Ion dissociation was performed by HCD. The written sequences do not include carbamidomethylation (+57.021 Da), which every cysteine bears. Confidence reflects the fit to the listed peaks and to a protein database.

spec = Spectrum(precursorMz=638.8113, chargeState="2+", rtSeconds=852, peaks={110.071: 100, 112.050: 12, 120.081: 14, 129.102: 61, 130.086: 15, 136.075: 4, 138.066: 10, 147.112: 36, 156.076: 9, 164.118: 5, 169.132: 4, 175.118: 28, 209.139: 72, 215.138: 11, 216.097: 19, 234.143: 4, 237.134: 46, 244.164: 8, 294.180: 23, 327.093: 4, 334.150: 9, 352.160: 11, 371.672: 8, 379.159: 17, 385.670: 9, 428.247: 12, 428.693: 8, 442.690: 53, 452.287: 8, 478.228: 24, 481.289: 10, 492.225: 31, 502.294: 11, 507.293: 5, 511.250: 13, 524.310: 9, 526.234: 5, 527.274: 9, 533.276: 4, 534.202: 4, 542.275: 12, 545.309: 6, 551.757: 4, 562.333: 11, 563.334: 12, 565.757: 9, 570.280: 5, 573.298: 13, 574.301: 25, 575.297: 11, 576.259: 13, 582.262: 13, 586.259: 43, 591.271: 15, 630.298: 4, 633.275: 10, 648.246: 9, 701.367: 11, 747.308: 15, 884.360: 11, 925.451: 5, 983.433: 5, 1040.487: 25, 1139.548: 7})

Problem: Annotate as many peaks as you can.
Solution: 110.071 is immonium H, 209.139 is a2, 129.102 is y1-H2O, 442.690 is b8(2+), 237.134 is b2, 147.112 is y1, 492.225 is b9(2+), 1040.487 is y9, 294.180 is y2, 130.086 is y1-NH3, 120.081 is immonium F, 576.259 is b5, 884.360 is b8, 701.367 is y6, 352.160 is b3, 633.275 is b6, 565.757 is b10(2+), 334.150 is b3-H2O, 385.670 is b7(2+), 1139.548 is y10, 570.280 is y10(2+), 925.451 is y8, 507.293 is y4, 983.433 is b9, 630.298 is p-NH3(2+)

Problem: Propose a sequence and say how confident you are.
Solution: HVDSHGHNVFK (0.99)

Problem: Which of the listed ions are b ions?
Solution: b2, b3, b5, b6, b7, b8, b9 and b10.

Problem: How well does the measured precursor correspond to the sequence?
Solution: The expected m/z is 638.8127, making the error -2.2 ppm.